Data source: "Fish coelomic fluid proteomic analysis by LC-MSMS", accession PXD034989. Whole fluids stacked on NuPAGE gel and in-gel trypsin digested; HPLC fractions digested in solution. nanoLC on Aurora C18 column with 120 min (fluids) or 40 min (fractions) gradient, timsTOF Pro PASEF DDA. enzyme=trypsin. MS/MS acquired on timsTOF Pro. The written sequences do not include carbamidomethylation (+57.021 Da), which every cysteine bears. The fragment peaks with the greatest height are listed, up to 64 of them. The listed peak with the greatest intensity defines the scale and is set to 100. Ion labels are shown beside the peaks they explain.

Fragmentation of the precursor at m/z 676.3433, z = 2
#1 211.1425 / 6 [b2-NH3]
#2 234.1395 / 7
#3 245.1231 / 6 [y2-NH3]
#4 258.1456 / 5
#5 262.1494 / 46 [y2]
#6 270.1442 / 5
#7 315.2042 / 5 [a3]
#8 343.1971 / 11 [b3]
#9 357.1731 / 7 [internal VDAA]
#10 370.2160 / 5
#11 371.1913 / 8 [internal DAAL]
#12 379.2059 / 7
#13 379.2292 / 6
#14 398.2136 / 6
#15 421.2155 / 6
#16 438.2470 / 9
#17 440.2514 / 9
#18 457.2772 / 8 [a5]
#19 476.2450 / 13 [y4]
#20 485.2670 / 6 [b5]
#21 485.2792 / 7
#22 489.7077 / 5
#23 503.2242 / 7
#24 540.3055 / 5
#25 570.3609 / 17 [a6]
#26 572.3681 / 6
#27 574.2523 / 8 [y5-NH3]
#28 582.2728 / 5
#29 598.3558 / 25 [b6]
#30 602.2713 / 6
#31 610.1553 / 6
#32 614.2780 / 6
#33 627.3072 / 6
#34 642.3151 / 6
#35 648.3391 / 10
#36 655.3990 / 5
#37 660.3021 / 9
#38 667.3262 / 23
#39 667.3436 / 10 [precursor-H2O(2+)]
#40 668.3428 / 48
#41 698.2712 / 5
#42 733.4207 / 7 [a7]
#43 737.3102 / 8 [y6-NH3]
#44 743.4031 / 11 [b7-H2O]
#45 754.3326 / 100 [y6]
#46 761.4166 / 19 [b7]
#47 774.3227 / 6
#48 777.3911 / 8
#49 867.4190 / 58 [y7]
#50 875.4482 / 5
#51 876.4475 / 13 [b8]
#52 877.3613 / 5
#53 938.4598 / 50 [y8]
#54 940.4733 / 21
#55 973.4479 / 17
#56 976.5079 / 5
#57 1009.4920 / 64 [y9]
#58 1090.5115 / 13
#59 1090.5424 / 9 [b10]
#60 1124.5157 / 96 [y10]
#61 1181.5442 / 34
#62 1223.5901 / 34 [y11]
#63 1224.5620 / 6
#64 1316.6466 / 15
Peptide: KVDAALYDVDSR (prob. 99%)
Molecular formula: C58H94N16O21
Calculated mass: 1350.6779 Da
Intensity explained: 64%
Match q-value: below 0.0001
Neutral mass: 1350.672 Da